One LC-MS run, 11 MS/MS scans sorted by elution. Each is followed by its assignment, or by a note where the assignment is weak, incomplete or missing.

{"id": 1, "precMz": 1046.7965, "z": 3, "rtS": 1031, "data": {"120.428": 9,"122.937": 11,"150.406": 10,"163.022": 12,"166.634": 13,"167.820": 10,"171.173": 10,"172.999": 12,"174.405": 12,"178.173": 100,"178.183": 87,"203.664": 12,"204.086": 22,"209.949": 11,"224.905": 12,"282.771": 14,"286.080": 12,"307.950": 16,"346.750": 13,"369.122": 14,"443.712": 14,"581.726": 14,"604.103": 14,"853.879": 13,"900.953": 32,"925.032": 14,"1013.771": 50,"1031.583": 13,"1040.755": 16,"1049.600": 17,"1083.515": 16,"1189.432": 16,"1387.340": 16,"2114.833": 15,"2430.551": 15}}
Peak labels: no assignments
Candidate: none found
Precursor neutral mass: 3137.368 Da

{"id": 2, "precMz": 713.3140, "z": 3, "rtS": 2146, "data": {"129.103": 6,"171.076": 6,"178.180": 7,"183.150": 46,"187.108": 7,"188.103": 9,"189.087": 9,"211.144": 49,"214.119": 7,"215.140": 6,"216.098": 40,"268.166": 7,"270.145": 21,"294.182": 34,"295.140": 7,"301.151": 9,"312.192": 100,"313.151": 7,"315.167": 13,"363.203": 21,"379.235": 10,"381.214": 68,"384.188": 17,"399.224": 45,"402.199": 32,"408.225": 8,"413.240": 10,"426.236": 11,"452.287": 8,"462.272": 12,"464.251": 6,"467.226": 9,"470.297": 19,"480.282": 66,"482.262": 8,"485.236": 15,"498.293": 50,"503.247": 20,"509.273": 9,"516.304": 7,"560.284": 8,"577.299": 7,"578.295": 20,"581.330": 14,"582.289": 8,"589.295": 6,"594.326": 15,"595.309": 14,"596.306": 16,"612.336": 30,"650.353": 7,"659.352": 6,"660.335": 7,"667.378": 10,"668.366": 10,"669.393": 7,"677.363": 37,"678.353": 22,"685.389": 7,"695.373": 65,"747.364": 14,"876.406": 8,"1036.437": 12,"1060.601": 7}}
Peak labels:
589.295 → y5
747.364 → y7 +GT
876.406 → y8 +E
1036.437 → y9 +C(+57.02)
Candidate: TC(+57.02)QGAAVTGQQC(+57.02)EGTGEEVR
Confidence in the match: 0.60
Precursor neutral mass: 2136.920 Da

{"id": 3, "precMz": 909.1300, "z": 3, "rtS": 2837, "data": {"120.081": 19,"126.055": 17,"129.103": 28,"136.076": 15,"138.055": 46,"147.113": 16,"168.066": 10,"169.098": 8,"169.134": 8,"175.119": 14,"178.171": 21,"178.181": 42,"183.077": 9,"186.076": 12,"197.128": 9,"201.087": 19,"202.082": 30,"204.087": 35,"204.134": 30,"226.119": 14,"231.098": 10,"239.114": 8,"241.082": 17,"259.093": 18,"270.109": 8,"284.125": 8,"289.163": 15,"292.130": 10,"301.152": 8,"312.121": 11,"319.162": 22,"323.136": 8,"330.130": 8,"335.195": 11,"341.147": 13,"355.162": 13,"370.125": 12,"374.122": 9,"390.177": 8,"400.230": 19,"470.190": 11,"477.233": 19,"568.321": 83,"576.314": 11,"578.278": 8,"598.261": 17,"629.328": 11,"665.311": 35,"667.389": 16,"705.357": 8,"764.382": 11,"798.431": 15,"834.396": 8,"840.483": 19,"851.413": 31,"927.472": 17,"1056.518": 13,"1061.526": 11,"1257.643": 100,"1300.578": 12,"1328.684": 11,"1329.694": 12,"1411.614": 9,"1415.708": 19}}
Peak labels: no assignments
Candidate: unknown
Precursor neutral mass: 2724.368 Da

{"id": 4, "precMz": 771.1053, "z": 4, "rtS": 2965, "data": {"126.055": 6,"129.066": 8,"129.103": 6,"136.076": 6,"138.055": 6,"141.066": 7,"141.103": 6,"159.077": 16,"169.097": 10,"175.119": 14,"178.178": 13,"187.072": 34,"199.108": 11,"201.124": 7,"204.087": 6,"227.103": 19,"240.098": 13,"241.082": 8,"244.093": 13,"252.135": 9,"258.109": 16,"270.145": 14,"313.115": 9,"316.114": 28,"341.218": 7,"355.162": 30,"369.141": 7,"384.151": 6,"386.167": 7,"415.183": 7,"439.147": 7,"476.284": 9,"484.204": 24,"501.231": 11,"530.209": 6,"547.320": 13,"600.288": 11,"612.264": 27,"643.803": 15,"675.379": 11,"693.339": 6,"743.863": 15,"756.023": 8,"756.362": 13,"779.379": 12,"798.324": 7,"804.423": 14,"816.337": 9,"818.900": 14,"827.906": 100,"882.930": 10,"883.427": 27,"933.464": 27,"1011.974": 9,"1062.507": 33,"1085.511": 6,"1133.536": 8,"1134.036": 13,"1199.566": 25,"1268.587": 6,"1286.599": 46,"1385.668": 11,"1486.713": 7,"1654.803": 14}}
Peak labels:
175.119 → y1 +R
476.284 → y4 +STI
547.320 → y5 +A
675.379 → y6 +Q
804.423 → y7 +E
933.464 → y8 +E
1062.507 → y9 +E
1199.566 → y10 +H
600.288 → y10^2+
1286.599 → y11 +S
643.803 → y11^2+
1385.668 → y12 +V
693.339 → y12^2+
1486.713 → y13 +T
743.863 → y13^2+
779.379 → y14^2+ +A
1654.803 → y15 +P
827.906 → y15^2+
1133.536 → y20^2+
756.023 → y20^3+
187.072 → b2 +GE
316.114 → b3 +E
415.183 → b4 +V
530.209 → b5 +D
816.337 → b8 +QSA
1268.587 → y11-H2O
818.900 → y15-H2O^2+
882.930 → y16-H2O^2+
883.427 → y16-NH3^2+
1011.974 → y18-NH3^2+
798.324 → b8-H2O
159.077 → a2
141.103 → int. AP-CO
169.097 → int. AP
199.108 → int. PE-CO
201.124 → int. TV
227.103 → int. PE
240.098 → int. EQ-H2O
244.093 → int. DQ
252.135 → int. PAT-H2O
258.109 → int. EQ
270.145 → int. PAT
355.162 → int. PEQ
386.167 → int. QEQ
484.204 → int. PEQE
612.264 → int. PEQEQ
756.362 → y20^3+ isotope
1134.036 → y20^2+ isotope
Candidate: GEEVDQSAPEQEQPATVSHEEEQASTIR
Confidence in the match: 0.99
Explained intensity: 87% | Precursor neutral mass: 3080.392 Da

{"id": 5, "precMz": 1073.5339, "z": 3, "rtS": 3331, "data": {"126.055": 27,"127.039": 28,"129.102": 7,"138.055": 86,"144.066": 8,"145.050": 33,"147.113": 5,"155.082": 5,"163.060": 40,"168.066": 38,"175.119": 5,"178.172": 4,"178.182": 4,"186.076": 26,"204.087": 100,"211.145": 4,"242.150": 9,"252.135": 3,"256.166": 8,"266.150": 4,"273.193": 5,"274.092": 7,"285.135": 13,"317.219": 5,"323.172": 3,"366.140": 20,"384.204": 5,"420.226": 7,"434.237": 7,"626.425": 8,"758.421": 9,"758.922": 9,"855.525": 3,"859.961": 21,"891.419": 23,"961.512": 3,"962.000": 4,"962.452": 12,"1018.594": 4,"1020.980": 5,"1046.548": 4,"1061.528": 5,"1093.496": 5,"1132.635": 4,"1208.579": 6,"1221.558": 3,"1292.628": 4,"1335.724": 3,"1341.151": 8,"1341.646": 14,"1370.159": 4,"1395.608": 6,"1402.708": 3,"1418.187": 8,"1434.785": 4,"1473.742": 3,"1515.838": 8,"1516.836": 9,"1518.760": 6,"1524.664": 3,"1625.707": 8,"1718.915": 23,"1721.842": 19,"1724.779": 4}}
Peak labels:
175.119 → y1 +R
434.237 → y4 +ATS
891.419 → y9
962.452 → y10 +A
1061.528 → y11 +V
1221.558 → y12 +C(+57.02)
1524.664 → y15 +ESS
1625.707 → y16 +T
1724.779 → y17 +V
1208.579 → y24^2+
1292.628 → y26^2+ +PA
1341.151 → y27^2+ +P
1418.187 → y29^2+ +PG
256.166 → b3 +AAL
1341.646 → y27^2+ isotope
Candidate: AALQPGPPAPVTVTGHVTESSC(+57.02)VAPSGTDATSR
Confidence in the match: 0.90
Explained intensity: 15% | Precursor neutral mass: 3217.580 Da

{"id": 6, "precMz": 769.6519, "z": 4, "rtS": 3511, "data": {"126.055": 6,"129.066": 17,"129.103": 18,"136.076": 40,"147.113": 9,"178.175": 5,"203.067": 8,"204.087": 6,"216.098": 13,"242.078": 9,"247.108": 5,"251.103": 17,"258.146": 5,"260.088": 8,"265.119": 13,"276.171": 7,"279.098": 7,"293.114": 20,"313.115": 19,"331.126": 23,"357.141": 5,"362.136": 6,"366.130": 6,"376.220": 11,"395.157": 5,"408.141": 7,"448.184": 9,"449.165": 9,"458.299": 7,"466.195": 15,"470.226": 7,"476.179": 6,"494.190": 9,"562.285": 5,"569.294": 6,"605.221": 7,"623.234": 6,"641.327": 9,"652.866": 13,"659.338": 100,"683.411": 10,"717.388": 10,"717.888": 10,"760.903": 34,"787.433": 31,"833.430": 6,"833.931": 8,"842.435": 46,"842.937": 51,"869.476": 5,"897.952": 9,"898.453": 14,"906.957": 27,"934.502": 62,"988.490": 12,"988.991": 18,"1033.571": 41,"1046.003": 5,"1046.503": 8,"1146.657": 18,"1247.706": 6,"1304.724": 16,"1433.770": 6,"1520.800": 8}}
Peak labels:
147.113 → y1 +K
458.299 → y4 +PTI
683.411 → y6 +PQ
869.476 → y8 +GE
129.103 → b2^2+ +KK
276.171 → b5-H2O^2+
136.076 → Imm-Y
Candidate: KKPQSAVYSTGSSGILLC(+57.02)EAEGEPQPTIK
Confidence in the match: 0.60
Precursor neutral mass: 3074.578 Da

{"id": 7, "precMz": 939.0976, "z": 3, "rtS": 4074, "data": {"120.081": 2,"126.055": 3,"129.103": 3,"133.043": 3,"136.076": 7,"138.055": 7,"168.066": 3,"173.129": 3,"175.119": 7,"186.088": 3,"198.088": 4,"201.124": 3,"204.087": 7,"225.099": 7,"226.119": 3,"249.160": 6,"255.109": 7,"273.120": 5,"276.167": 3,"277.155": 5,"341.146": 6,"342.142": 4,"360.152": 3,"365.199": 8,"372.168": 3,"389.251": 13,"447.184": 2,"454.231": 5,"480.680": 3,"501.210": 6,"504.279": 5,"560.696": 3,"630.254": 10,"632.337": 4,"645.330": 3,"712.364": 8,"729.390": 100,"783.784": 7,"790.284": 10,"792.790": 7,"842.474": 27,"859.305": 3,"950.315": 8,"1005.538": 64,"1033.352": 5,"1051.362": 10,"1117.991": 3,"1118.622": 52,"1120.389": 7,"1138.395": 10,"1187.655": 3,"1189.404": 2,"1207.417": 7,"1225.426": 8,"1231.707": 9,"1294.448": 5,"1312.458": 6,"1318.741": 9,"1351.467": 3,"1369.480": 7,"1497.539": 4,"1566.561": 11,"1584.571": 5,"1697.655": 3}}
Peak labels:
175.119 → y1 +R
276.167 → y2 +T
389.251 → y3 +I
504.279 → y4 +D
632.337 → y5 +Q
729.390 → y6 +P
365.199 → y6^2+
842.474 → y7 +I
1005.538 → y8 +Y
1118.622 → y9 +I
1231.707 → y10 +I
1318.741 → y11 +S
225.099 → b2 +HS
372.168 → b3 +F
501.210 → b4 +E
630.254 → b5 +E
790.284 → b6 +C(+57.02)
950.315 → b7 +C(+57.02)
1051.362 → b8 +T
1138.395 → b9 +S
1225.426 → b10 +S
1312.458 → b11 +S
1369.480 → b12 +G
1497.539 → b13 +Q
1584.571 → b14 +S
792.790 → b14^2+
1697.655 → b15 +I
712.364 → y6-NH3
1033.352 → b8-H2O
1120.389 → b9-H2O
560.696 → b9-H2O^2+
1207.417 → b10-H2O
1294.448 → b11-H2O
1351.467 → b12-H2O
1566.561 → b14-H2O
783.784 → b14-H2O^2+
173.129 → int. SI-CO
186.088 → int. GQ
201.124 → int. SI
226.119 → int. PQ
249.160 → int. IY-CO
255.109 → int. SGQ-H2O
273.120 → int. SGQ
277.155 → int. IY
341.146 → int. PQD
360.152 → int. SSGQ
454.231 → int. IPQD
120.081 → Imm-F
133.043 → Imm-C(cam)
136.076 → Imm-Y
Candidate: HSFEEC(+57.02)C(+57.02)TSSSGQSIIYIPQDITR
Confidence in the match: 0.99
Explained intensity: 91% | Precursor neutral mass: 2814.271 Da

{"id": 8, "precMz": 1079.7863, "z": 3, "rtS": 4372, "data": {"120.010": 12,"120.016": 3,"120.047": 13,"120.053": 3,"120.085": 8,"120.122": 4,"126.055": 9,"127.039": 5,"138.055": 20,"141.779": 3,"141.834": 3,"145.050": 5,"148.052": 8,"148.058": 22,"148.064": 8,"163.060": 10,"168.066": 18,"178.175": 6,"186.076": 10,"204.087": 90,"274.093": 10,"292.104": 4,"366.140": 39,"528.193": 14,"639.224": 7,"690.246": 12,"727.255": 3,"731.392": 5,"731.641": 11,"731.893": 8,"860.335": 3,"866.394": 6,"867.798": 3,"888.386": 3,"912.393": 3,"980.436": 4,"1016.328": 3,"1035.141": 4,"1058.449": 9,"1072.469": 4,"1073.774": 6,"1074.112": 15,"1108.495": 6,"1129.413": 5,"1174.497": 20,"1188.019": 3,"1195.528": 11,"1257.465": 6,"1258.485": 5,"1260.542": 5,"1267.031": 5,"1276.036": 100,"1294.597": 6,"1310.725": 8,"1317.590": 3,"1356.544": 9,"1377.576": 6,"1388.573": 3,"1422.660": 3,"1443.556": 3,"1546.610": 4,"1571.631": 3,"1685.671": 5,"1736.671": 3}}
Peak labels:
888.386 → y8
1388.573 → y12
1736.671 → b15
860.335 → b15-NH3^2+
1058.449 → prec-CH4SO^3+
1073.774 → prec-H2O^3+
1074.112 → prec-NH3^3+
Candidate: (-17.03)-QEFDTMEDHAGDYTLLQDQEGDM(+15.99)DHGLK
Confidence in the match: 0.60
Precursor neutral mass: 3236.337 Da

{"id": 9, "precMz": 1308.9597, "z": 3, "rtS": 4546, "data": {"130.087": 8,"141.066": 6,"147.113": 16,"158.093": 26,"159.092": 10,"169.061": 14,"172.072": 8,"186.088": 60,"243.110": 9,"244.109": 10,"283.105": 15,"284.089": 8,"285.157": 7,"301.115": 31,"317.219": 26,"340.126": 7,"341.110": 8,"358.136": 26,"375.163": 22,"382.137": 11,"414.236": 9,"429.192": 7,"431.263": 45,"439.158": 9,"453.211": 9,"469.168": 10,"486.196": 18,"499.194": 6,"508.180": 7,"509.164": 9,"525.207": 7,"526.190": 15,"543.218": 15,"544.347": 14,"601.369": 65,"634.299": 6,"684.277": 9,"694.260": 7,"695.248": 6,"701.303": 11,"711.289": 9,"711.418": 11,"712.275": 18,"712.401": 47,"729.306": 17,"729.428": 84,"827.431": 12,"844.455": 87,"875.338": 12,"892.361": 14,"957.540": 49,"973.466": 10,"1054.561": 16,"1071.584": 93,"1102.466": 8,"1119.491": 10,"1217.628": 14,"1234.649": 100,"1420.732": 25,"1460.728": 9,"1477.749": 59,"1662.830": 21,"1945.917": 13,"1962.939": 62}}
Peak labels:
147.113 → y1 +K
1420.732 → y24^2+
1477.749 → y25^2+ +N
130.087 → y1-NH3
1962.939 → prec^2+
Candidate: (-17.03)-QLQQSDC(+57.02)QNSLMKRVFDTYM(+15.99)LFFQVNQSASALK
Confidence in the match: 0.35
Other candidates: (-17.03)-QLQQSDC(+57.02)QNSLM(+15.99)KRVFDTYMLFFQVNQSASALK [0.25]; DGYISHRELGDC(+57.02)M(+15.99)RTLGYMPTEMELLEVSQHIK [0.15]
Precursor neutral mass: 3923.857 Da

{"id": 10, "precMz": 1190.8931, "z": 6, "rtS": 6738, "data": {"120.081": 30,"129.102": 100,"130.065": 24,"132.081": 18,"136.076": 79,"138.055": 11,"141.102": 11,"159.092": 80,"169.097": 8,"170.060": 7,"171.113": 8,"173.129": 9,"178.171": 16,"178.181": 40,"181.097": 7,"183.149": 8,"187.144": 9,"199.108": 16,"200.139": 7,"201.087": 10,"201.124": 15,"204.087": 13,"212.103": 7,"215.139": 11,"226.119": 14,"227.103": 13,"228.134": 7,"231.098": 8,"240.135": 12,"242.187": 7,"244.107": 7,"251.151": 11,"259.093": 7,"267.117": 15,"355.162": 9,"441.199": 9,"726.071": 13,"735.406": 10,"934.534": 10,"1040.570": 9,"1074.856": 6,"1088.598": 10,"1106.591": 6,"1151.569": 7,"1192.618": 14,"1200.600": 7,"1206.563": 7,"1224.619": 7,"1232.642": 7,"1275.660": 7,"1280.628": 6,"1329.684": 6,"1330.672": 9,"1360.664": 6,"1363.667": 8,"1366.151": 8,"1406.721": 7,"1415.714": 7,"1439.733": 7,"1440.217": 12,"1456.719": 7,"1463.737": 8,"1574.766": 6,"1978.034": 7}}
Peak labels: no assignments
Candidate: unassigned
Precursor neutral mass: 7139.315 Da

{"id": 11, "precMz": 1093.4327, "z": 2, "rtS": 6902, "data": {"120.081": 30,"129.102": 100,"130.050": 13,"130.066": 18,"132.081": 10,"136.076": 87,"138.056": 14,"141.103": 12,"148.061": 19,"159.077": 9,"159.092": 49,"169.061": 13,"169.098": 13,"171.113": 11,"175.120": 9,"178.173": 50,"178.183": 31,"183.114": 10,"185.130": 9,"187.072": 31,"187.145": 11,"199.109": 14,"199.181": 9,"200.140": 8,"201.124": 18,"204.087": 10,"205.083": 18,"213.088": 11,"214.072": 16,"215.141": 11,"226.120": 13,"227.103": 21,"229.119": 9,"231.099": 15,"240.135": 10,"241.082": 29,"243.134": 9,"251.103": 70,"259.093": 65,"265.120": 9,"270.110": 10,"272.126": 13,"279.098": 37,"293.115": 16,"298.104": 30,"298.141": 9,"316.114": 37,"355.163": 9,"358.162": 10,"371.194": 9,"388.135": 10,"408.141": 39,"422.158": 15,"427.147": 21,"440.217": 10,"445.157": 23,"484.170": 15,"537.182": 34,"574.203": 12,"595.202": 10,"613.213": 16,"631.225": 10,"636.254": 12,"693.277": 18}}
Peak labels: no assignments
Candidate: not identified
Precursor neutral mass: 2184.851 Da

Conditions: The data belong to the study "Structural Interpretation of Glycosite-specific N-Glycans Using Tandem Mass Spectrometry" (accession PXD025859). Sample details: organism: Mus musculus; material: brain; treatment: hexosaminidase. Digestion of the proteins employed trypsin. The peptide ions were fragmented by HCD; the mass spectrometer was Orbitrap Fusion Lumos.